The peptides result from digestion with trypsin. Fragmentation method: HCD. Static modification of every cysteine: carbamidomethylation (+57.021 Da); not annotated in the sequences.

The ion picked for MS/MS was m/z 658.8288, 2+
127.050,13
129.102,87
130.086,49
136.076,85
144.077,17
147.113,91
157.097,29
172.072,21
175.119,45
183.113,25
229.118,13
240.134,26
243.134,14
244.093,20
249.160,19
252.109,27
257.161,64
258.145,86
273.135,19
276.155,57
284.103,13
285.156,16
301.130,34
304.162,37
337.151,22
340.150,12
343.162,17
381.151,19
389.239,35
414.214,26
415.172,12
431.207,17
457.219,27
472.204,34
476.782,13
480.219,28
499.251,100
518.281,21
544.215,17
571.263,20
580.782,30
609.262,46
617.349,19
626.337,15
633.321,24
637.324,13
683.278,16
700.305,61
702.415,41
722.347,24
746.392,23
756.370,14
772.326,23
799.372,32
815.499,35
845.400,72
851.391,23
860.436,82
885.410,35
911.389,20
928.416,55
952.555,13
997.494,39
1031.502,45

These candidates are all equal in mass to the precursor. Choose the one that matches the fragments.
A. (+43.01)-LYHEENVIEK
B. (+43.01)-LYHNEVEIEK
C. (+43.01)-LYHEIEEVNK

(+43.01)-LYHNEVEIEK, option B. b and y ions that find a matching peak: 11 for A, 16 for B and 7 for C.

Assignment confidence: near certain, 99%
Assignments: {"a1": 129.102, "y1-17": 130.086, "imm. Y": 136.076, "y1": 147.113, "b1": 157.097, "int. EV": 229.118, "int. EI": 243.134, "int. NE": 244.093, "int. HN": 252.109, "y2-18": 258.145, "int. YH-28": 273.135, "y2": 276.155, "int. YH": 301.130, "int. NEV": 343.162, "int. HNE": 381.151, "y3": 389.239, "int. YHN": 415.172, "b3": 457.219, "int. NEVE": 472.204, "int. HNEV": 480.219, "y8^2": 499.251, "y4": 518.281, "int. YHNE": 544.215, "b4": 571.263, "y9^2": 580.782, "y5": 617.349, "b5-17": 683.278, "b5": 700.305, "y6": 746.392, "b6": 799.372, "y7": 860.436, "b7-17": 911.389, "b7": 928.416, "y8": 997.494}